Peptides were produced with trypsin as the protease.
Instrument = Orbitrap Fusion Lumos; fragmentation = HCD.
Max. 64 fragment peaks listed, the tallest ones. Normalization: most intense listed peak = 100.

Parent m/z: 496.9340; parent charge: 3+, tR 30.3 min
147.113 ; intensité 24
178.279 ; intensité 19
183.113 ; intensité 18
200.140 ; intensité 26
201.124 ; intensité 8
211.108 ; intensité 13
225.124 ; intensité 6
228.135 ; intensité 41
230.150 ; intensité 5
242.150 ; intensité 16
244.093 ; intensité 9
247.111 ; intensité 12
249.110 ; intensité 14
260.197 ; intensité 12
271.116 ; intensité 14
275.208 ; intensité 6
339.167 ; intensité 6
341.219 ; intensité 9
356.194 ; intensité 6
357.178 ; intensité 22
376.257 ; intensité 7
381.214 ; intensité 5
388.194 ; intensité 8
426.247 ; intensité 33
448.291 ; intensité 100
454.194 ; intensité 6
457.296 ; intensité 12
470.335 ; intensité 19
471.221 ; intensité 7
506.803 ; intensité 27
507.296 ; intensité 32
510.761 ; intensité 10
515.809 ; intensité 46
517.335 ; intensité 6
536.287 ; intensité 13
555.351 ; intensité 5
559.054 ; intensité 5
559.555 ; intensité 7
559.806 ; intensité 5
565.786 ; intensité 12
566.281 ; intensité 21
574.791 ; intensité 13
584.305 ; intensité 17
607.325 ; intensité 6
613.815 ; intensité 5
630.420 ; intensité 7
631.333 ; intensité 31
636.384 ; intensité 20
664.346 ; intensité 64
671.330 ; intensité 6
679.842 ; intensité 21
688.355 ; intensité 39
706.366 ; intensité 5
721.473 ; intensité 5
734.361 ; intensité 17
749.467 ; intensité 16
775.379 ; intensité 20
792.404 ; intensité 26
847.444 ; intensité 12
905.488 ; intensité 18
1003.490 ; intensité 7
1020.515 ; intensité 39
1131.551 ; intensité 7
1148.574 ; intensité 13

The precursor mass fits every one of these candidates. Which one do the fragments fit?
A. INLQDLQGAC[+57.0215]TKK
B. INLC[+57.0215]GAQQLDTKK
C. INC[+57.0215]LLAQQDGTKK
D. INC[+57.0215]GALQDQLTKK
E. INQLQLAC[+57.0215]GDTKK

A
Looking at matched b and y ions, we get 17 for A, 9 for B, 6 for C, 6 for D and 9 for E.

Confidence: almost certain, 99%
What each peak is: 147.113 (y1+), 200.140 (a2+), 211.108 (b2-NH3+), 228.135 (b2+), 230.150 (internal TK), 242.150 (internal LQ), 244.093 (internal QD), 275.208 (y2+), 341.219 (b3+), 356.194 (internal NLQ), 357.178 (internal LQD), 376.257 (y3+), 388.194 (y7-NH3++), 471.221 (internal NLQD), 510.761 (y9++), 536.287 (y4+), 565.786 (y10-H2O++), 566.281 (y10-NH3++), 574.791 (y10++), 584.305 (b5+), 607.325 (y5+), 631.333 (y11++), 664.346 (y6+), 679.842 (y12-NH3++), 688.355 (y12++), 775.379 (y7-NH3+), 792.404 (y7+), 905.488 (y8+), 1003.490 (y9-NH3+), 1020.515 (y9+), 1131.551 (y10-NH3+), 1148.574 (y10+)